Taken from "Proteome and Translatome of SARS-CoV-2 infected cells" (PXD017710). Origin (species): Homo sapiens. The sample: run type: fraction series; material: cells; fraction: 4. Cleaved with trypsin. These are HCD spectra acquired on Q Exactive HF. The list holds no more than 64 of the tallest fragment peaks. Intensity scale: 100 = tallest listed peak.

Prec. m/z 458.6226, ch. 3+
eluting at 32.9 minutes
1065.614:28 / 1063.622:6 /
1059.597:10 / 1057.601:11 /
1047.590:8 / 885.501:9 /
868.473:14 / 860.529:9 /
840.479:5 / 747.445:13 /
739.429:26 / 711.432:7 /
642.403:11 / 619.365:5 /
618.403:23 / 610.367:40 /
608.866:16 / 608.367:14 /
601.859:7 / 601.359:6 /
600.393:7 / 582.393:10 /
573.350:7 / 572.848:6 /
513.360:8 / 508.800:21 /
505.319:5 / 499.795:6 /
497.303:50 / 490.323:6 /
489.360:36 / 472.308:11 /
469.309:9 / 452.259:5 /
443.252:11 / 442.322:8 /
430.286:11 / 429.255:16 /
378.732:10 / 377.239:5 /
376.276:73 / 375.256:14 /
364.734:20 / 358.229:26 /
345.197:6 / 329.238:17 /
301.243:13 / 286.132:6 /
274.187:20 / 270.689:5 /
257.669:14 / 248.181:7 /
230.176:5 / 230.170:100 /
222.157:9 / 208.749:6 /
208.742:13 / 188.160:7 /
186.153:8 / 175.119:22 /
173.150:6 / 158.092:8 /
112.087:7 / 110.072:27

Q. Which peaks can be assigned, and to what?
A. cleaved tag = 230.170; y1 = 376.276; b2-17 = 497.303; y2 = 489.360; b1 = 358.229; b4-17 = 739.429; y3 = 618.403; b2^2+ = 257.669; b5-17 = 868.473; y4 = 747.445; b5^2+ = 443.252; b4^2+ = 378.732; y5 = 860.529; b5 = 885.501; imm R-17 = 112.087; y3-18 = 600.393; b6^2+ = 499.795

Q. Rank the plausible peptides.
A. [+229.1629]-QRLEELK[+229.1629]
Confidence: very high